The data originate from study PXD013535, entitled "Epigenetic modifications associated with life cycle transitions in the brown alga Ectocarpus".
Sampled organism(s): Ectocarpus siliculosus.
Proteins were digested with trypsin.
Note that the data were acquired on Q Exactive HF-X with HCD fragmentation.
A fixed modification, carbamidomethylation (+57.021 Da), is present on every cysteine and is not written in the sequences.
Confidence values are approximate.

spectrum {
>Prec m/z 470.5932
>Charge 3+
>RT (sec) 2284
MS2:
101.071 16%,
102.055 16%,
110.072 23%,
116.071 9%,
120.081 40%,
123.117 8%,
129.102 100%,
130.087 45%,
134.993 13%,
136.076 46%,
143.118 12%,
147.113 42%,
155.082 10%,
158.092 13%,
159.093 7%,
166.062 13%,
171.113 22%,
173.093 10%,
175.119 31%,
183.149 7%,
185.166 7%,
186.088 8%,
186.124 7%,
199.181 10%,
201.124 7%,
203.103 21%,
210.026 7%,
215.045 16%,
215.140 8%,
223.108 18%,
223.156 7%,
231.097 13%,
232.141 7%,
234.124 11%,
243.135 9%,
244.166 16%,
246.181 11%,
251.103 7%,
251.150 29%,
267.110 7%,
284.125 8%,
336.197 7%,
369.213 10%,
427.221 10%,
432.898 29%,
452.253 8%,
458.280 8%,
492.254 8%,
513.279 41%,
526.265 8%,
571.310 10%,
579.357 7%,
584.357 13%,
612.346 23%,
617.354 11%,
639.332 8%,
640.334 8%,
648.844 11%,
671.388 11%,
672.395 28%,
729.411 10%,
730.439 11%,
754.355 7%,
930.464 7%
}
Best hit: LHEDGKLEELVK (confidence 0.99)
Mods: none
Molecular formula: C62H104N16O21
Monoisotopic mass: 1408.7562 Da
Bonds covered: 8 of 11
Source protein: Glutaredoxin (GRX, D7G7I6)
Species: Ectocarpus siliculosus
Neutral mass: 1408.758 Da
Matched peaks: 147.113 y1; 246.181 y2; 617.354 y5; 730.439 y6; 458.280 y8++; 648.844 y11++; 432.898 y11+++; 251.150 b2; 526.265 b9++; 129.102 y1-H2O; 130.087 y1-NH3; 571.310 y10-H2O++; 640.334 y11-NH3++; 223.156 a2; 102.055 immonium E; 110.072 immonium H